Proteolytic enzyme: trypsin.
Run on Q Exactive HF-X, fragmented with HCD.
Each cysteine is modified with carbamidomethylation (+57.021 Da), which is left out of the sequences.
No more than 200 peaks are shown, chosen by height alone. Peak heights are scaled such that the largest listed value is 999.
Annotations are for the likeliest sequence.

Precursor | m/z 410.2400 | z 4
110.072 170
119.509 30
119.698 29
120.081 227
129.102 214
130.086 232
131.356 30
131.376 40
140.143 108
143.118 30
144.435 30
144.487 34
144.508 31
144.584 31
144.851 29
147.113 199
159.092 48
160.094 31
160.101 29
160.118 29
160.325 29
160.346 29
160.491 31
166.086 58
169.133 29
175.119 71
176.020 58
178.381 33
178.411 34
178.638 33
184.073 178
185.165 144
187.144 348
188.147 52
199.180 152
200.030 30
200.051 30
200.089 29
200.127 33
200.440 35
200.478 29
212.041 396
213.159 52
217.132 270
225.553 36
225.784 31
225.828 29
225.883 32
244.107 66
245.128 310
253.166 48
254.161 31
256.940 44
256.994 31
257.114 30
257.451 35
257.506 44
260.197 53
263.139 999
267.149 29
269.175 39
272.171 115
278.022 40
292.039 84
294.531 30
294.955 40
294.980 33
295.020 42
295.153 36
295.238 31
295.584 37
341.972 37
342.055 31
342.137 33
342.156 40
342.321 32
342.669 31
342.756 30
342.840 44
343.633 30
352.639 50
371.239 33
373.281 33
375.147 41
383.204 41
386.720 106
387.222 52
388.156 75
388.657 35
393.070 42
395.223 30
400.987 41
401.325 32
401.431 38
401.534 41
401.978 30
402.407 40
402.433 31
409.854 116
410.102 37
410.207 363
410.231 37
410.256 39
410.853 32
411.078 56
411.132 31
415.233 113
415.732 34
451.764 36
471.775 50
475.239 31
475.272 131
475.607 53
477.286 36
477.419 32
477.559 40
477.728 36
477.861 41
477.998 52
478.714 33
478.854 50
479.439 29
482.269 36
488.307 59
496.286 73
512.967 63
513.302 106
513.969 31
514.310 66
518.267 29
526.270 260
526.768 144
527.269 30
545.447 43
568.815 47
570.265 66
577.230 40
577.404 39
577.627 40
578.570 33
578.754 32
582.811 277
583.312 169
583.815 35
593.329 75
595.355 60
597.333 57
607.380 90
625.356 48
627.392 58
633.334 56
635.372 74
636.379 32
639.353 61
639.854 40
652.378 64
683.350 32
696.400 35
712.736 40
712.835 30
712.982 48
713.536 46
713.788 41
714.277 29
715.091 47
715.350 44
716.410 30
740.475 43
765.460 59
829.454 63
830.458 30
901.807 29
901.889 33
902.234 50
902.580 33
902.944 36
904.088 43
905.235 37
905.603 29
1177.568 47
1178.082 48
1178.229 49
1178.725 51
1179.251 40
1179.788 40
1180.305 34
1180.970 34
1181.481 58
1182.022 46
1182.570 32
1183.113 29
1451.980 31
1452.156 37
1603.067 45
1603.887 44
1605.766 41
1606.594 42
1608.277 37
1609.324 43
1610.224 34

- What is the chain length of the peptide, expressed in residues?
  14 residues.

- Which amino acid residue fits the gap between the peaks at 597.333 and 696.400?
  The match is valine (V): gap 99.067, residue mass 99.068.

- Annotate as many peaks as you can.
  y1 +K = 147.113, y2 +I = 260.197, y3 +L = 373.281, y3++ = 187.144, y4 +D = 488.307, y5 +F = 635.372, y6++ +H = 386.720, y7 +G = 829.454, y7++ = 415.233, y8++ +I = 471.775, y12+++ = 475.272, y13+++ +I = 512.967, b3 +TIR = 371.239, b5 +PE = 597.333, b6 +V = 696.400, b11++ = 633.334, y1-H2O = 129.102, y1-NH3 = 130.086, int GHF = 342.156, int RPE = 383.204, int RPEV = 482.269, int IRPE = 496.286, immonium H = 110.072, immonium F = 120.081, y6++ iso1 = 387.222, y7++ iso1 = 415.732, y12+++ iso1 = 475.607, y13+++ iso1 = 513.302, y5 iso1 = 636.379, y7 iso1 = 830.458

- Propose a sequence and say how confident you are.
  TIRPEVIGHFDLIK
Est. probability: 0.99
Lower-ranked matches: none in contention